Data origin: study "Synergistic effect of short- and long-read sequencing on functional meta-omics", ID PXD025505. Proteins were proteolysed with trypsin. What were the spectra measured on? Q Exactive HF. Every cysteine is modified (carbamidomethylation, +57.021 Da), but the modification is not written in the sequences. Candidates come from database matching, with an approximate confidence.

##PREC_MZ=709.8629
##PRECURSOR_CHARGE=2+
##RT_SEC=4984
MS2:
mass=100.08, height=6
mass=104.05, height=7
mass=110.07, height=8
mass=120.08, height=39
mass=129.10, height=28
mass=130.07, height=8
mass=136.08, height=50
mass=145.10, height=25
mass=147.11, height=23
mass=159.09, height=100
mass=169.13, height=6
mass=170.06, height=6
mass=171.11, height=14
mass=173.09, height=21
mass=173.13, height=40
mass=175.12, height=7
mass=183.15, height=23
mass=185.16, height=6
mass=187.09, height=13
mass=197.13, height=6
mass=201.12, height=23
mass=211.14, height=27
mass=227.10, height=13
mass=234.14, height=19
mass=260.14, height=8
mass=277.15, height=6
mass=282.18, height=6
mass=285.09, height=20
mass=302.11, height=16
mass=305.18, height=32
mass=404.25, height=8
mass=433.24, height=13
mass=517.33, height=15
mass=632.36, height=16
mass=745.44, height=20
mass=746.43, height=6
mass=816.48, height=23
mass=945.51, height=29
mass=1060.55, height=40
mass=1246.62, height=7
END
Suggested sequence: ATWDEALDLVASK
Certainty: secure
Runners-up: -
PTMs: none
Molecular formula: C63H99N15O22
Mass error: +1.6 ppm
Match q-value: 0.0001
Neutral mass: 1417.711 Da
Residues whose order the peaks leave open: A1-T2
Interpreted peaks: 129.10 (y1-H2O), 145.10 (a2), 147.11 (y1), 159.09 (imm W), 171.11 (int(VA)), 173.09 (b2), 234.14 (y2), 302.11 (int(WD)), 305.18 (y3), 404.25 (y4), 517.33 (y5), 632.36 (y6), 745.44 (y7), 816.48 (y8), 945.51 (y9), 1060.55 (y10), 1246.62 (y11)